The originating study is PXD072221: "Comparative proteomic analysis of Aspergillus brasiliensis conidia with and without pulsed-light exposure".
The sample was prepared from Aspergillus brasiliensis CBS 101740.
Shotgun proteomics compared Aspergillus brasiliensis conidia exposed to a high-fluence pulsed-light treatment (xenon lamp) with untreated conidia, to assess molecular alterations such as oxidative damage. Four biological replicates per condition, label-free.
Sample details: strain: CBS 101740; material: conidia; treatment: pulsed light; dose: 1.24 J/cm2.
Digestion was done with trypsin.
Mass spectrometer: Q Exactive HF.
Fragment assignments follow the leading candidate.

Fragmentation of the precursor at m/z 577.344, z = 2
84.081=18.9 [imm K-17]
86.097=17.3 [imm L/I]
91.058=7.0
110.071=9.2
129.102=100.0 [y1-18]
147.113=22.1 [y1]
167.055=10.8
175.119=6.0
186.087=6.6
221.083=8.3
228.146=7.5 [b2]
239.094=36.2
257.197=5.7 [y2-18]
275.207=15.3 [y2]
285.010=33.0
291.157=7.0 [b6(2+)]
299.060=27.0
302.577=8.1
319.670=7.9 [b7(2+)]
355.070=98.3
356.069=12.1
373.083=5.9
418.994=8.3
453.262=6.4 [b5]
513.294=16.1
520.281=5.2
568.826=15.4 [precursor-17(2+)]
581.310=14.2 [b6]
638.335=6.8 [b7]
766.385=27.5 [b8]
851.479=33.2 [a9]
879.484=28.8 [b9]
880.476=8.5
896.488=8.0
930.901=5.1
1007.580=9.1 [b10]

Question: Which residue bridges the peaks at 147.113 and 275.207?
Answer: A difference of 128.094 is observed; it matches lysine (K), residue mass 128.095.

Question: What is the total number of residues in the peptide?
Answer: 11 amino acid residues.

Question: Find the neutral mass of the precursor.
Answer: 1152.673 Da, from (m/z − 1.00728) × 2.

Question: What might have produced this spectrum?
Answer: RAPGAQGQLKK
Probability correct: 99%